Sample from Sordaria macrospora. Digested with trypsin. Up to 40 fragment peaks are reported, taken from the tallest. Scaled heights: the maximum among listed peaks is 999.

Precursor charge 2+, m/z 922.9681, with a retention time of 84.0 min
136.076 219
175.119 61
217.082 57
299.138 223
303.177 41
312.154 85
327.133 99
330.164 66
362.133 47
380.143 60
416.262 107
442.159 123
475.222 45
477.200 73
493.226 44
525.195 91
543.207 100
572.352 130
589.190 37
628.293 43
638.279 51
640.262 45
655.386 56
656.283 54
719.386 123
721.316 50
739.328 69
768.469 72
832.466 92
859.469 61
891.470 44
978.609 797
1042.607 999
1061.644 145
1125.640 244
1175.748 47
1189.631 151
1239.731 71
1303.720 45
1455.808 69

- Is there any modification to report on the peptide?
  Modified: yes (oxidation on M6 and oxidation on M10).

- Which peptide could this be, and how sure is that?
  YYDTLM[Oxidation]PLLM[Oxidation]GVLQR (99%)

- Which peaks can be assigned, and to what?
  y(1) (175.119) | y(2) (303.177) | y(3) (416.262) | y(5) (572.352) | y(6) (719.386) | y(7) (832.466) | y(9) (1042.607) | y(10) (1189.631) | b(2) (327.133) | b(3) (442.159) | b(4) (543.207) | y(6)-CH4SO (655.386) | y(7)-CH4SO (768.469) | y(9)-CH4SO (978.609) | y(10)-CH4SO (1125.640) | b(4)-H2O (525.195) | b(5)-H2O (638.279) | b(6)-CH4SO (739.328) | a(2) (299.138) | int DT (217.082) | int DTL-H2O (312.154) | int DTL (330.164) | int YDT-H2O (362.133) | int YDT (380.143) | int DTLM[Oxidation] (477.200) | int YDTL (493.226) | imm Y (136.076)

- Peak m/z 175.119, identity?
  Identity of m/z 175.119: y(1) - the last residue (R), charge 1+.